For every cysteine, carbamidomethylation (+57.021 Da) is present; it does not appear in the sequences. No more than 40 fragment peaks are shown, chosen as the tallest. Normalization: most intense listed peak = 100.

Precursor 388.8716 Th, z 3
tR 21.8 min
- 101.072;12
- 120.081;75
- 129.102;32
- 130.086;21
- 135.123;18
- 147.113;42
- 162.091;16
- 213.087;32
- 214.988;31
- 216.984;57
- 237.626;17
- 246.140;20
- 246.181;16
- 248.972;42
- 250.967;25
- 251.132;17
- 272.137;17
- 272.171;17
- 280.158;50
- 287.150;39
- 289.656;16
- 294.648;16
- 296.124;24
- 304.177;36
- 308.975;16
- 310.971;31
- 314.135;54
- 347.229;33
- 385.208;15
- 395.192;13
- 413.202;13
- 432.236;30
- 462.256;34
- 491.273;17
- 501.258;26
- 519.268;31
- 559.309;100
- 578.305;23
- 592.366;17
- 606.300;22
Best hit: FRQSSPDTVK
Probability correct: 0.99
Modifications: none | Molecular formula: C50H81N15O17 | Intensity explained: 68% | Backbone bonds with an ion: 8 of 9 | Protein: Collagen alpha-3(VI) chain (Col6a3, E9PWQ3) | Neutral mass: 1163.593 Da
Annotated peaks: 101.072 is imm(Q) | 120.081 is imm(F) | 129.102 is y1-18 | 130.086 is y1-17 | 147.113 is y1 | 213.087 is internal PD | 246.181 is y2 | 251.132 is b4-18^2 | 280.158 is y5^2 | 287.150 is b2-17 | 294.648 is b5-18^2 | 296.124 is internal PDT-18 | 304.177 is b2 | 314.135 is internal PDT | 347.229 is y3 | 413.202 is internal PDTV | 432.236 is b3 | 462.256 is y4 | 491.273 is a4 | 501.258 is b4-18 | 519.268 is b4 | 559.309 is y5 | 578.305 is a5 | 606.300 is b5

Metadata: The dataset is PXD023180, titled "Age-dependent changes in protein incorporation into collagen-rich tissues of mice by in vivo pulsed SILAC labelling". Organism of origin: Mus musculus. The sample: treatment: pulsed SILAC heavy lysine diet. The protein sample was treated with trypsin for digestion. Acquired with HCD fragmentation.